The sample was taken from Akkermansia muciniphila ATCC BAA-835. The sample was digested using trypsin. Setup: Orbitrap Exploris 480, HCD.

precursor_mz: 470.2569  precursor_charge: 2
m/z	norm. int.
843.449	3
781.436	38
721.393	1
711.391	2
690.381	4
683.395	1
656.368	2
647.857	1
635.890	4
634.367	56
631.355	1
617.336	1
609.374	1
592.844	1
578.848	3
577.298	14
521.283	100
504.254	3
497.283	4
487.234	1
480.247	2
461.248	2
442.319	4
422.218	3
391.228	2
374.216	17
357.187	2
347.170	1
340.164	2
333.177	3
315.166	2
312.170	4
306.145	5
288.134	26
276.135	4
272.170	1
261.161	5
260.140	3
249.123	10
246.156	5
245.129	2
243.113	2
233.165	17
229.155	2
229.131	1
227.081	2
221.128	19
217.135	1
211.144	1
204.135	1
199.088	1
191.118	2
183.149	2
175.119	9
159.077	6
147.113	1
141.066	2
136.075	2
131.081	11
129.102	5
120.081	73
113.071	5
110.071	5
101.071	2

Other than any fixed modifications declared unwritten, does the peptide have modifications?
Negative.

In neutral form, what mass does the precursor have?
(m/z − 1.00728) × 2 = 938.499 Da.

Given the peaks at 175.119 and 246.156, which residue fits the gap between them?
With a residue mass of 71.037, alanine (A) matches the gap of 71.037.

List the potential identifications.
GTFLFQAR
Certainty: 0.99
Other contenders: -

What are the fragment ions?
521.283  y(4)
120.081  imm F
634.367  y(5)
781.436  y(6)
288.134  b(3)-H2O
221.128  TF-CO internal
233.165  FL-CO internal
374.216  y(3)
131.081  a(2)
249.123  TF internal
175.119  y(1)
159.077  b(2)
246.156  y(2)
261.161  FL internal
306.145  b(3)
276.135  FQ internal
504.254  y(4)-NH3
461.248  p-H2O++
141.066  b(2)-H2O
357.187  y(3)-NH3
101.071  imm Q
347.170  FQA internal
617.336  y(5)-NH3
229.131  y(2)-NH3

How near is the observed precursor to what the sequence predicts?
The calculated m/z is 470.2560, so the error is +2.0 ppm.

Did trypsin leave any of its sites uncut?
No missed sites.

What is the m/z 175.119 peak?
Assignment for m/z 175.119: y(1), i.e. the last residue (R), charge 1+.